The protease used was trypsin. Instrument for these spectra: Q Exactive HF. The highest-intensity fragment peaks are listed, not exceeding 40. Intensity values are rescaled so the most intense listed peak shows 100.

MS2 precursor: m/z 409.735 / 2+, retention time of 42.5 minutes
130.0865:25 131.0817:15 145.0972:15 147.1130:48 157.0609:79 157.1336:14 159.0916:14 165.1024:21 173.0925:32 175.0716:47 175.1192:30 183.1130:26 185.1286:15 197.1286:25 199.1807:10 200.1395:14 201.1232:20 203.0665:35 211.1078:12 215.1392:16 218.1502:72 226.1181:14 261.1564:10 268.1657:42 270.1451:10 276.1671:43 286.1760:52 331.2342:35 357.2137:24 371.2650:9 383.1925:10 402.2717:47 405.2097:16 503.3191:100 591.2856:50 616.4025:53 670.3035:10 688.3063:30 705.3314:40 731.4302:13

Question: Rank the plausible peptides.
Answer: SDITALAK
Confidence in the match: high, 99%
Alternatives: n/a

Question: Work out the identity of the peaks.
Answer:
y1: 147.1130
y2: 218.1502
y3: 331.2342
y4: 402.2717
y5: 503.3191
y6: 616.4025
y7: 731.4302
b2: 203.0665
y1-NH3: 130.0865
y2-H2O: 200.1395
y2-NH3: 201.1232
y7-H2O²⁺: 357.2137
a2: 175.0716
internal-TA-CO: 145.0972
internal-AL-CO: 157.1336
internal-TA: 173.0925
internal-AL: 185.1286
internal-IT-H2O: 197.1286
internal-IT: 215.1392
internal-ITA-H2O: 268.1657
internal-ITA: 286.1760

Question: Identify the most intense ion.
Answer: The peak at m/z 503.3191 is y5: the last 5 residues (TALAK), charge 1+.

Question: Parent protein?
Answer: 5'-AMP-activated protein kinase subunit gamma-2 prkag (KK1_004359, A0A151STI0), residues 392 to 399; the same sequence is also encoded elsewhere (other genes: 2).

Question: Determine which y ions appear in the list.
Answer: y1, y2, y3, y4, y5, y6 and y7.